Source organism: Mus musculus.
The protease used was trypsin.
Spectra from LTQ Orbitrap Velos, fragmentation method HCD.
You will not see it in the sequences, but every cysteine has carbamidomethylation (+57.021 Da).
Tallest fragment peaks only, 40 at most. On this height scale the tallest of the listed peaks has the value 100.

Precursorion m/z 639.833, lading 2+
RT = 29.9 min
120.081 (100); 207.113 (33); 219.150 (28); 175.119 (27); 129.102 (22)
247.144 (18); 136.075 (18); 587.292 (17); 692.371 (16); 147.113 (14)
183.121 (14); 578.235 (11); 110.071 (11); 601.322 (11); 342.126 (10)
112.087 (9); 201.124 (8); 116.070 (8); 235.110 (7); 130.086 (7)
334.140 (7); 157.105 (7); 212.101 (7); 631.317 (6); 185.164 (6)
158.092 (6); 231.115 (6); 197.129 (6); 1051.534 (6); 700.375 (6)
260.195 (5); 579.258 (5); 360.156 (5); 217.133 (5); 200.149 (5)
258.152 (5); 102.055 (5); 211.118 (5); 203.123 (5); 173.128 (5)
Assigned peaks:
- 112.09: Imm-R-NH3
- 120.08: Imm-F
- 158.09: y1-NH3
- 175.12: y1
- 200.15: a2
- 211.12: b2-NH3
- 360.16: internal PFD
- 587.29: b5
- 631.32: precursor-NH3++
- 692.37: y5
- 700.38: b6
First choice: RAPFDLFE(me)NR (40%)